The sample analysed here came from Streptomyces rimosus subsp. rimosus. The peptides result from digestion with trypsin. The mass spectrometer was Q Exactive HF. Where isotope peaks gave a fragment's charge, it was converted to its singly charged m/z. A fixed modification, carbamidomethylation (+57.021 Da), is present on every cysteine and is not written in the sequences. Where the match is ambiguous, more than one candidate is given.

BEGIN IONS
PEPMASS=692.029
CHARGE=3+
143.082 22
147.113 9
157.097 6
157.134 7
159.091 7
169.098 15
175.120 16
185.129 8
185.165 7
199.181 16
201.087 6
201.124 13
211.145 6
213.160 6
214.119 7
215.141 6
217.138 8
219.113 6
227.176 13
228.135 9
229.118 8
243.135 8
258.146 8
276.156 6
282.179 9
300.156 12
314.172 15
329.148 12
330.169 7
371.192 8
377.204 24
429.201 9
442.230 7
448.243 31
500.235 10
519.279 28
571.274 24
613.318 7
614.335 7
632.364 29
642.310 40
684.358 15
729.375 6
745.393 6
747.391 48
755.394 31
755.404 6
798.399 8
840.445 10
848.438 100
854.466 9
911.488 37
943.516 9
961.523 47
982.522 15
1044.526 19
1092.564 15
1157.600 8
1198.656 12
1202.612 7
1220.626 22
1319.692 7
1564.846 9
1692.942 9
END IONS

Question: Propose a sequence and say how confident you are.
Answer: AAADLEAIVGAMLTDLAATEK
Estimated confidence: high
Other possibilities: none

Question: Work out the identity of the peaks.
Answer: {"b2": 143.082, "y1": 147.113, "int VG": 157.097, "int AI-CO": 157.134, "int AI": 185.129, "int IV-CO": 185.165, "int EA": 201.087, "int DL-CO": 201.124, "int IV": 213.160, "b3": 214.119, "int LT": 215.141, "int VGA": 228.135, "int DL": 229.118, "int LE": 243.135, "y2-H2O": 258.146, "y2": 276.156, "int ADL": 300.156, "int LEA": 314.172, "b4": 329.148, "int LTD": 330.169, "int AADL": 371.192, "y3": 377.204, "int ADLE": 429.201, "b5": 442.230, "y4": 448.243, "y5": 519.279, "b6": 571.274, "y6": 632.364, "b7": 642.310, "y7-H2O": 729.375, "y7": 747.391, "b8": 755.394, "y8": 848.438, "b9": 854.466, "b10": 911.488, "y9-H2O": 943.516, "y9": 961.523, "b11": 982.522, "y10": 1092.564, "y12-H2O": 1202.612, "y12": 1220.626, "y13": 1319.692}

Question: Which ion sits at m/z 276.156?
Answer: mz=276.156; ion=y2; description=the last 2 residues (EK), charge 1+

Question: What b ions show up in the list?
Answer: b2, b3, b4, b5, b6, b7, b8, b9, b10 and b11.

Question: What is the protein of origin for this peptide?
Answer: Acyl-CoA dehydrogenase (mmgC10, A0ABY3Z2E0), residues 498 to 518.

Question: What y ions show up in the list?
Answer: y1, y2, y3, y4, y5, y6, y7, y8, y9, y10, y12 and y13.